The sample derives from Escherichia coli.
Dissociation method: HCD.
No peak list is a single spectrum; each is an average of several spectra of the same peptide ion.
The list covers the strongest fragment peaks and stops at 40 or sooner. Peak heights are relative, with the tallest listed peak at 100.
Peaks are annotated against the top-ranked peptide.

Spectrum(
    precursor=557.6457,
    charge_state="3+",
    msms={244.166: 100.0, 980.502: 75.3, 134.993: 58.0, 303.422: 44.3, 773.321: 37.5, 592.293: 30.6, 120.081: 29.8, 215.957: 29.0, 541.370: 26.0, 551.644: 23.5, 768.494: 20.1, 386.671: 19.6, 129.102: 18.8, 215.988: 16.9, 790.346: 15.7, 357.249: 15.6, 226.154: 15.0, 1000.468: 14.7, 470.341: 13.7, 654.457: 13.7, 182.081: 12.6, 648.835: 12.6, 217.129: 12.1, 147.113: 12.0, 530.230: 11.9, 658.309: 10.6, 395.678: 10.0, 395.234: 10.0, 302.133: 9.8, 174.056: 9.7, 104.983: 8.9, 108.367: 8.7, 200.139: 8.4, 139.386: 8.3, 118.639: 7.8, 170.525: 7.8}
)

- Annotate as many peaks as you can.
  y1 +K	147.113
y2 +P	244.166
y3 +L	357.249
y5 +AL	541.370
y6 +L	654.457
y7 +N	768.494
b6	790.346
b6++	395.678
y1-H2O	129.102
y2-H2O	226.154
b4-NH3	530.230
b6-NH3	773.321
b6-H2O++	386.671
b10-H2O++	592.293
b11-H2O++	648.835
precursor-H2O+++	551.644
F immonium	120.081

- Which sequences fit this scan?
  * QDFRQDINLALLPK (99%)

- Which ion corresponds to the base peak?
  m/z 244.166 is y2: the last 2 residues (PK), charge 1+.

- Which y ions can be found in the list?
  y1, y2, y3, y5, y6 and y7.